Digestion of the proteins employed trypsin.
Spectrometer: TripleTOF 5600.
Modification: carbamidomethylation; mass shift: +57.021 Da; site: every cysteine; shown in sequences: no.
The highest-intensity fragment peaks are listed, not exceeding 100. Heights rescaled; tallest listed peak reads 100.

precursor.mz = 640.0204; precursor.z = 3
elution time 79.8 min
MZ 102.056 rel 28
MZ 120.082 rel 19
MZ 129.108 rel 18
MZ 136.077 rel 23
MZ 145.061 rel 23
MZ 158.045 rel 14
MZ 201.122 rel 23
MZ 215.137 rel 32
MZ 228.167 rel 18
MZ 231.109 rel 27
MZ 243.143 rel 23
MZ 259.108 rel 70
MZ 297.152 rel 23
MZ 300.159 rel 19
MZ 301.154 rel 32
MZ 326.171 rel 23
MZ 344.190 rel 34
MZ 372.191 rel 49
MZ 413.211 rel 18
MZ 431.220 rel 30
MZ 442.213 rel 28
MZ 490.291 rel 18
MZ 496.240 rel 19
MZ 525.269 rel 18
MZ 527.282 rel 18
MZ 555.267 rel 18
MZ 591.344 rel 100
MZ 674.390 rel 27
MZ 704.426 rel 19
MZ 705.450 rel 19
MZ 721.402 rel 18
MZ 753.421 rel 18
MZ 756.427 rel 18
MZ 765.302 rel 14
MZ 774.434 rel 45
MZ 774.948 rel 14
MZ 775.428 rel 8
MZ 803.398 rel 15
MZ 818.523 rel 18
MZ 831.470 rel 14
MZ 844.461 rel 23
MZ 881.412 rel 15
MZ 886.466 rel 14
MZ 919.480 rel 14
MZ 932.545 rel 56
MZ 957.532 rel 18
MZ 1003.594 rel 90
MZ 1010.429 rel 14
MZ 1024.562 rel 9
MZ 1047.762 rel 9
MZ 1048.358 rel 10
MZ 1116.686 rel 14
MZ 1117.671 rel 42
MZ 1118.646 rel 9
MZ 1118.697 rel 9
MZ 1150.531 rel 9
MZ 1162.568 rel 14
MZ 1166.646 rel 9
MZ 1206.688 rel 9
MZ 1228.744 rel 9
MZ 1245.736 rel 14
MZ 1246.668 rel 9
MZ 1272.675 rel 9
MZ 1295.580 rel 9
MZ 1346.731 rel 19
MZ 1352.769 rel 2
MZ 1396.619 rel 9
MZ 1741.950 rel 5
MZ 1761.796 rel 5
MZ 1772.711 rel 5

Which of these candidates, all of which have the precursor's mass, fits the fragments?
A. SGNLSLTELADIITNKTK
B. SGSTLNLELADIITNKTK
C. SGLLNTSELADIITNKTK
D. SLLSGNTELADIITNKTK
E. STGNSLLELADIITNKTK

A; SGNLSLTELADIITNKTK. Number of matched b and y ions: 10 for A, 7 for B, 7 for C, 8 for D and 6 for E.

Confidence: 99%
Annotation: 102.056 -> imm. E, 145.061 -> b2, 231.109 -> a3, 259.108 -> b3, 344.190 -> a4, 372.191 -> b4, 490.291 -> y4, 555.267 -> b6-NH3, 591.344 -> y5, 704.426 -> y6, 886.466 -> b17^2+, 932.545 -> y8, 1003.594 -> y9, 1346.731 -> y12